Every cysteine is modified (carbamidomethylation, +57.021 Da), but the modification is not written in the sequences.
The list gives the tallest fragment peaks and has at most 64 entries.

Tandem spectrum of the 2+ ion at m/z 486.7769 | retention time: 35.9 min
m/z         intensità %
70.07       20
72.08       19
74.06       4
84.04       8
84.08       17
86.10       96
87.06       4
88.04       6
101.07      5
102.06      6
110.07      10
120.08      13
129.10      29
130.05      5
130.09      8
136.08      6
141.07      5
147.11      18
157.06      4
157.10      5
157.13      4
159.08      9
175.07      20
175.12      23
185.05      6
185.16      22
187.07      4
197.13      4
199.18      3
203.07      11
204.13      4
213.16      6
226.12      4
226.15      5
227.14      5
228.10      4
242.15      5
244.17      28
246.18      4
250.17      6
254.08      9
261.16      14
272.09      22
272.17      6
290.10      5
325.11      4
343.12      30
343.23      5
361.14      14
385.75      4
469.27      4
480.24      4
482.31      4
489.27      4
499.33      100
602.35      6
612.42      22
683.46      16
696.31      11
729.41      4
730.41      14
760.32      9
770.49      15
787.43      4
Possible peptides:
1. DSSALPVKR	99%
Formula: C41H73N13O14 | Theoretical neutral mass: 971.5400 Da | Precursor error: -0.8 ppm | Share of listed intensity explained: 60% | Bond coverage: 5 of 8 | Protein match: DmX-like protein 2 (Dmxl2, Q8BPN8) | Location: 2601-2609 | Taxon: Mus musculus
Marked peaks: [(70.07, "imm(P)"), (72.08, "imm(V)"), (84.08, "imm(K-NH3)"), (86.10, "imm(L/I)"), (88.04, "a1"), (141.07, "int(SA-H2O)"), (159.08, "int(SA)"), (175.07, "a2"), (175.12, "y1"), (185.05, "b2-H2O"), (197.13, "int(PV)"), (203.07, "b2"), (250.17, "y4 2+"), (272.09, "b3-H2O"), (290.10, "b3"), (343.12, "b4-H2O"), (361.14, "b4"), (385.75, "y7 2+"), (482.31, "y4-NH3"), (499.33, "y4"), (612.42, "y5"), (683.46, "y6"), (770.49, "y7")]

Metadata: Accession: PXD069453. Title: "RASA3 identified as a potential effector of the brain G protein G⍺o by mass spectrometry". Sample from Mus musculus. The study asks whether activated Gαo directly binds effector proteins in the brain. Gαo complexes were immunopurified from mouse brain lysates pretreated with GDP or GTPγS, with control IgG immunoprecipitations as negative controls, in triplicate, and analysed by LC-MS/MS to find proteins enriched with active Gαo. Sample details: material: whole brain lysate immunoprecipitate; treatment: anti-Gαo IP, GDP; dose: 100 µM nucleotide; extract: gel plug in-gel tryptic digest. Protease: trypsin. Measurements were performed with Q Exactive Plus as the instrument.